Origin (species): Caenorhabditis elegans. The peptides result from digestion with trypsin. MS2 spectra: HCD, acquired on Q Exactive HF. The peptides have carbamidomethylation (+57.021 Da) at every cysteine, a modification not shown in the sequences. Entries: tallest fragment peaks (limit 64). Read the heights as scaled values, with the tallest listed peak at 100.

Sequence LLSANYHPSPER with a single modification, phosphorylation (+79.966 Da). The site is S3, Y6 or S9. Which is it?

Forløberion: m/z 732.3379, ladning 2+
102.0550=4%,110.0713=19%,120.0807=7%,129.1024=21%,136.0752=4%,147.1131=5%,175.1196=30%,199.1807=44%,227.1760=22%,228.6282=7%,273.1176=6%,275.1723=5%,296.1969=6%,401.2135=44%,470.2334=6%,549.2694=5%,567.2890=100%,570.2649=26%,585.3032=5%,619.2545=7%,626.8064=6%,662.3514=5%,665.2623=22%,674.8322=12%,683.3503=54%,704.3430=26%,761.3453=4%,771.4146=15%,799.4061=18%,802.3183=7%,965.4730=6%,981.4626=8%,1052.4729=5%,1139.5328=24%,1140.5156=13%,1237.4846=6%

The modification is located at S9, i.e. LLSANYHPS[Phospho]PER. S9, not Y6, is consistent with y(5) at 665.2623, b(7) at 799.4061 and y(6) at 802.3183. The signal assigned to y(5) at 665.2623, b(7) at 799.4061 and y(6) at 802.3183 is compatible with S9 and not with S3.

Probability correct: 99%
Ion assignments: Imm-E 102.0550; Imm-H 110.0713; Imm-Y 136.0752; y(1) 175.1196; a(2) 199.1807; b(2) 227.1760; int(SAN) 273.1176; b(3)-H2O 296.1969; y(3) 401.2135; y(4)-H3PO4 470.2334; y(5)-H3PO4 567.2890; y(10)-H3PO4 2+ 570.2649; y(10) 2+ 619.2545; y(11)-H3PO4 2+ 626.8064; b(6) 662.3514; y(5) 665.2623; prec-H3PO4 2+ 683.3503; y(6)-H3PO4 704.3430; a(7) 771.4146; b(7) 799.4061; y(6) 802.3183; b(9)-H3PO4 965.4730; y(8)-H3PO4 981.4626; y(9)-H3PO4 1052.4729; y(10)-H3PO4 1139.5328; y(10) 1237.4846